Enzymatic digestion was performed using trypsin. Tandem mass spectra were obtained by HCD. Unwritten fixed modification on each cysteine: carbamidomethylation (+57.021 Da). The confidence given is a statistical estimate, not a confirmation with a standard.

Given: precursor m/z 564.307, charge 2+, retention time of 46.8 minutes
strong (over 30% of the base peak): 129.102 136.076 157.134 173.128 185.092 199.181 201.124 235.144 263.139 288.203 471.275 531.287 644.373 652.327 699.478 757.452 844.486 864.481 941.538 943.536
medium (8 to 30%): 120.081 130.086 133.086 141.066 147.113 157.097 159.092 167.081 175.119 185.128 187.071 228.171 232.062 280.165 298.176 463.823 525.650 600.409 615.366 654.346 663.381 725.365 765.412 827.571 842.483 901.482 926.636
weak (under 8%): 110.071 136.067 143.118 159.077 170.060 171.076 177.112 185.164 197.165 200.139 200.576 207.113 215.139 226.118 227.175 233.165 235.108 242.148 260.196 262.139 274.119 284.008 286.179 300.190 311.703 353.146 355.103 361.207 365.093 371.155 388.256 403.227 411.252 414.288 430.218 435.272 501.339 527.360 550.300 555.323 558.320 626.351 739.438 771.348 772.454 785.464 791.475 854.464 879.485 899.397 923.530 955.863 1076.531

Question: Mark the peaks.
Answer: 159.077 a(2) | 175.119 y(1) | 187.071 b(2) | 280.165 int PSI-H2O | 288.203 y(2) | 298.176 int PSI | 353.146 b(4)-H2O | 371.155 b(4) | 403.227 y(3) | 471.275 y(8)++ | 531.287 y(4) | 644.373 y(5) | 654.346 int PSILQN[Deamidated] | 757.452 y(6) | 844.486 y(7) | 923.530 y(8)-H2O | 941.538 y(8)

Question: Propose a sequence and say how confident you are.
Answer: ADPSILQN[Deamidated]LR, high, 98%

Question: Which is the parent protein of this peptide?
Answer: Coiled-coil domain-containing protein 93 (CCDC93, Q567U6), residues 378 to 387.